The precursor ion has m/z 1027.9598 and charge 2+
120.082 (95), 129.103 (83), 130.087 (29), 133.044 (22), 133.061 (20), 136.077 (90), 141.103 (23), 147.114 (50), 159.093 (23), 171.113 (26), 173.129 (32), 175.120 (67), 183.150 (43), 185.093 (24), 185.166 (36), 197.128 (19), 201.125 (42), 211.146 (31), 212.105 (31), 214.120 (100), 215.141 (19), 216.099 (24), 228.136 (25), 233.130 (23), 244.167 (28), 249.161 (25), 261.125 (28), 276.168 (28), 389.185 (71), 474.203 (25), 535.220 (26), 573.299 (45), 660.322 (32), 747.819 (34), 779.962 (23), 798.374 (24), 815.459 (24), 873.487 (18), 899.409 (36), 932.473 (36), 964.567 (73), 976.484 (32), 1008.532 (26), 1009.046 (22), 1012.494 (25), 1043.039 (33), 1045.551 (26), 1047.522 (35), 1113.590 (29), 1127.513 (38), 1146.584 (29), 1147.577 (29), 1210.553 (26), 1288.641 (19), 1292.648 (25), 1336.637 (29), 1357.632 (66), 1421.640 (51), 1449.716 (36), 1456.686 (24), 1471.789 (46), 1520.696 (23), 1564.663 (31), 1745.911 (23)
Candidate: DGSQFVFM[Oxidation]DLTTYEETR
ID confidence: 0.99
Other candidates: none
Modified residues: oxidation on M8; Chemical formula: C89H131N21O33S; Mass error: +5.4 ppm; Explained intensity: 25%; Bond coverage: 8 of 16; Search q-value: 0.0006; Measured neutral mass: 2053.905 Da; Stretches of unproven order: D1-F5, F7-M8, T12-E15
Peak annotations: y(1) = 175.12; y(2) = 276.17; y(6) = 798.37; y(7) = 899.41; y(8) = 1012.49; y(9) = 1127.51; y(11) = 1421.64; y(12) = 1520.70; b(5) = 535.22; y(11)-CH4SO = 1357.63; imm. F = 120.08; imm. Y = 136.08

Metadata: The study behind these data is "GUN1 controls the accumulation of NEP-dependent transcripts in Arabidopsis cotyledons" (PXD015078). The sample analysed here came from Arabidopsis thaliana. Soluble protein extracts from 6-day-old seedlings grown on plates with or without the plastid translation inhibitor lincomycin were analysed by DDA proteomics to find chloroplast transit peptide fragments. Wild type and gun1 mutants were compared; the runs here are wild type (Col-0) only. Sample details: strain: Col-0; genotype: wild type; material: seedlings (cotyledons); treatment: lincomycin; time: 6 days after sowing; extract: soluble protein fraction. Proteolytic enzyme: trypsin. Note that the instrument was Q Exactive.